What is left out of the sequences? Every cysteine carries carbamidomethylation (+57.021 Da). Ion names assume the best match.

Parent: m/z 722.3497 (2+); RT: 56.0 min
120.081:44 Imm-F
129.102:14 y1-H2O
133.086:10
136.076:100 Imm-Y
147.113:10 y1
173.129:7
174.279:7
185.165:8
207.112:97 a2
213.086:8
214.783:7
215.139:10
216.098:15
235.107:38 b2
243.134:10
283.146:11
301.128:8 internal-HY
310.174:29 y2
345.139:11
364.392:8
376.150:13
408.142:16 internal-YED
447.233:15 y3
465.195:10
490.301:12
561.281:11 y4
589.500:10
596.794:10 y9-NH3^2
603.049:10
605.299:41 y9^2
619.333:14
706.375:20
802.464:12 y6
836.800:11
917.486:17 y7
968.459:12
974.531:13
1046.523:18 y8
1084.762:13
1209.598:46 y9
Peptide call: SFYEDLKNHYK
Assignment confidence: high
Modifications: none | Formula: C67H94N16O20 | Monoisotopic mass: 1442.6830 Da | Error: +1.3 ppm | Cleavages seen: 8 of 10 | Protein: Multiple inositol polyphosphate phosphatase 1 (MINPP1, Q9UNW1) | Location: 453-463 | Taxon: Homo sapiens

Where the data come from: The sample is from Homo sapiens. MS2 fragmentation method: HCD.